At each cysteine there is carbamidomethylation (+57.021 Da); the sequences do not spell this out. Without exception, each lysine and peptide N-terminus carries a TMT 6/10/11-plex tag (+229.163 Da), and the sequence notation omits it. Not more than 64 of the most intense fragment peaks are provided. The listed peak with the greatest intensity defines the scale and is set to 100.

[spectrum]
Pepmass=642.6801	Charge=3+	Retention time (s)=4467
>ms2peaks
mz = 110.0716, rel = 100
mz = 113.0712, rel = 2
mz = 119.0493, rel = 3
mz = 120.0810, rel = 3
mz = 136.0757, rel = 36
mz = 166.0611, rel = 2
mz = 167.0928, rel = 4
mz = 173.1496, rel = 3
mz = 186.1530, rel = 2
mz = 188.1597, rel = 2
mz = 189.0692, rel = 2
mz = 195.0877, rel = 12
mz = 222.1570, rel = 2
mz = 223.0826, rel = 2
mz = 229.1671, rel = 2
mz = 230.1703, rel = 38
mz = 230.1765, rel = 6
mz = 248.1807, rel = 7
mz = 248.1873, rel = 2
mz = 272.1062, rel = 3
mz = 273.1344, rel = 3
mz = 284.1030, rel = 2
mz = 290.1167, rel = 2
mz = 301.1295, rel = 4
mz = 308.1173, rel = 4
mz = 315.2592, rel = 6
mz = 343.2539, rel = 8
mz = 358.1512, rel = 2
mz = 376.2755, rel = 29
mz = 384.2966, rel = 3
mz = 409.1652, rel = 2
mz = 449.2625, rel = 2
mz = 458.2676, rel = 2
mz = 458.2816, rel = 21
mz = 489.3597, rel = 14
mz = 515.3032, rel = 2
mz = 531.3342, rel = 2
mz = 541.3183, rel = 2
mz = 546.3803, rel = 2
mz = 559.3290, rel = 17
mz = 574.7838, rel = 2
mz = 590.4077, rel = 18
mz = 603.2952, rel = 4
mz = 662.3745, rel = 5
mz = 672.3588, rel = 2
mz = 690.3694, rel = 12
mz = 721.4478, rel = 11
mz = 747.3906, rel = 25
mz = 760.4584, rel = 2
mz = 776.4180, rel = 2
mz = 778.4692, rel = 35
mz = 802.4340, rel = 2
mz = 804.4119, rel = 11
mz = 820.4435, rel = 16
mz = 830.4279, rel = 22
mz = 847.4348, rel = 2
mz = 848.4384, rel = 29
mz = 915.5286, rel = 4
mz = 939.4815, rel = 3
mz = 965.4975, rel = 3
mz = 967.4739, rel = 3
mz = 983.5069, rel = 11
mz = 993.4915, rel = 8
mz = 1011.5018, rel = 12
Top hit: IDTMGTYHGMTLK, 99%
Chemical formula: C79[13C]8H142N18[15N]2O24S2
Bonds covered: 12 of 12
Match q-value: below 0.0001
From protein: Parafibromin (CDC73, Q6P1J9)
Position in protein: 309-321
Organism: Homo sapiens
Observed mass: 1925.018 Da
Explained peaks:
110.0716,Imm-H
136.0757,Imm-Y
167.0928,internal-HG-CO
189.0692,internal-MG
195.0877,internal-HG
230.1703,cleaved tag
272.1062,internal-TMG-H2O
273.1344,internal-YH-CO
290.1167,internal-TMG
301.1295,internal-YH
315.2592,a1
343.2539,b1
358.1512,internal-YHG
376.2755,y1
449.2625,y6-H2O^2
458.2676,y6^2
458.2816,b2
489.3597,y2
531.3342,a3
541.3183,b3-H2O
559.3290,b3
574.7838,b8^2
590.4077,y3
603.2952,b9^2
662.3745,a4
672.3588,b4-H2O
690.3694,b4
721.4478,y4
747.3906,b5
760.4584,y5-H2O
778.4692,y5
820.4435,a6
830.4279,b6-H2O
848.4384,b6
915.5286,y6
983.5069,a7
993.4915,b7-H2O
1011.5018,b7

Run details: The specimen is from Homo sapiens. Experimental condition: run type: fraction series; material: cells; fraction: 6. Protease used: trypsin. Acquisition details: instrument Q Exactive HF, fragmentation HCD.